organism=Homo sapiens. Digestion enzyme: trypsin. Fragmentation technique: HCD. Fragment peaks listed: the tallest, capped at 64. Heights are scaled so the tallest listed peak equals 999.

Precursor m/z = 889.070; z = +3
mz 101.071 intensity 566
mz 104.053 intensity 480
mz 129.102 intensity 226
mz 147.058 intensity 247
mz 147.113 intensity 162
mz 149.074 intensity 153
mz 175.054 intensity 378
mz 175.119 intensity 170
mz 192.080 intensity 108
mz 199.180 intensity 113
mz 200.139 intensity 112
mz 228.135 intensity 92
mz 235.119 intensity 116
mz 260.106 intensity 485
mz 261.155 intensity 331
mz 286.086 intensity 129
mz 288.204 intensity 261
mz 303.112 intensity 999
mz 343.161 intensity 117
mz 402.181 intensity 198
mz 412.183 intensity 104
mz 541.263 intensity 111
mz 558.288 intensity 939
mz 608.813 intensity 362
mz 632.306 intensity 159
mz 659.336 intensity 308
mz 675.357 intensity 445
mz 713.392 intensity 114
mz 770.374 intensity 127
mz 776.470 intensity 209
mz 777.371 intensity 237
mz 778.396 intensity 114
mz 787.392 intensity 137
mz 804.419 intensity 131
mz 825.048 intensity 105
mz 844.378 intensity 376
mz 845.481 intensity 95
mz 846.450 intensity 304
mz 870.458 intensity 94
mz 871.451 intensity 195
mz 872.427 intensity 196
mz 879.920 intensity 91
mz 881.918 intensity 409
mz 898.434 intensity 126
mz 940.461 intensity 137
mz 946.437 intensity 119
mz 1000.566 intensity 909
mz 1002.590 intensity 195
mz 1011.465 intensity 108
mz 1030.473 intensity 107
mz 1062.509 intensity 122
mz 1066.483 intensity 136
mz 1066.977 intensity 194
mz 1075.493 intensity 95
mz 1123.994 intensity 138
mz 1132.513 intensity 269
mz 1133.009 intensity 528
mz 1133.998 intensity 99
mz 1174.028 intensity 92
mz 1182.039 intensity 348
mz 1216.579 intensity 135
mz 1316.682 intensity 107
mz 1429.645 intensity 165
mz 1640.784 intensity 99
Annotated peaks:
b2 303.112
y5 558.288
immonium Q 101.071
y19 2+ 13C 1133.009
immonium M 104.053
y15 2+ 881.918
b1 175.054
y20 2+ 1182.039
y2 261.155
y6 659.336
y19 2+ 1132.513
a1 147.058
y1-H2O 129.102
b3 402.181
y18-NH3 2+ 13C 1066.977
y12 1429.645
y1 147.113
y19-NH3 2+ 1123.994
y7 787.392
y18-NH3 2+ 1066.483
b2-NH3 286.086
y7-NH3 770.374
y8-NH3 898.434
y16 2+ 946.437
QVD internal 343.161
PH internal 235.119
QV-CO internal 200.139
y5-NH3 541.263
PAEN internal 412.183
QV internal 228.135
Rank 1: [Carbamyl]-MQVDQEEPHVEEQQQQTPAENK
Conf.: confident
Chemical formula: C108H169N33O44S | Explained intensity: 55% | Source protein: Heat shock 70 kDa protein 4 (HSPA4, P34932) | Species: Homo sapiens | Precursor neutral mass: 2664.188 Da